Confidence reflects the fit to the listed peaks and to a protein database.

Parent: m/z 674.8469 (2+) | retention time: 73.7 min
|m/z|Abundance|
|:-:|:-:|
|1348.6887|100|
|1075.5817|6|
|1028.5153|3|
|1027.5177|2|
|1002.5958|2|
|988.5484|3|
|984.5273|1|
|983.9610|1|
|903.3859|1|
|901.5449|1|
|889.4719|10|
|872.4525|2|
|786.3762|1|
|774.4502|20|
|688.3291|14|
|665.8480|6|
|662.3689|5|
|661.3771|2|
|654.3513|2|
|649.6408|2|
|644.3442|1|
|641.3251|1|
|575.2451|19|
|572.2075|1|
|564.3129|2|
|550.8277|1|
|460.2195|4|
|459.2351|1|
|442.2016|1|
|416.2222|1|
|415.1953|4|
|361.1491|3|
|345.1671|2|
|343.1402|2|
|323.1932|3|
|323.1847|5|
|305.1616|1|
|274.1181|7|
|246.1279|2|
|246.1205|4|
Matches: unidentified
Neutral mass: 1347.679 Da

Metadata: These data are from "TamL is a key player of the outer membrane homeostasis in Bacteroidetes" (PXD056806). The sample derives from Flavobacterium johnsoniae. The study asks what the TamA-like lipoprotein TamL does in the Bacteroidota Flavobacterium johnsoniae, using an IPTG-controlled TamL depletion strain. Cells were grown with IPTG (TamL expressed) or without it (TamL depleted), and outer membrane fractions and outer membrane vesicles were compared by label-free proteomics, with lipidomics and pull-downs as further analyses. Conditions of this sample: medium: CYE medium. Protein cleavage by trypsin. Mass spectrometer used: timsTOF Pro.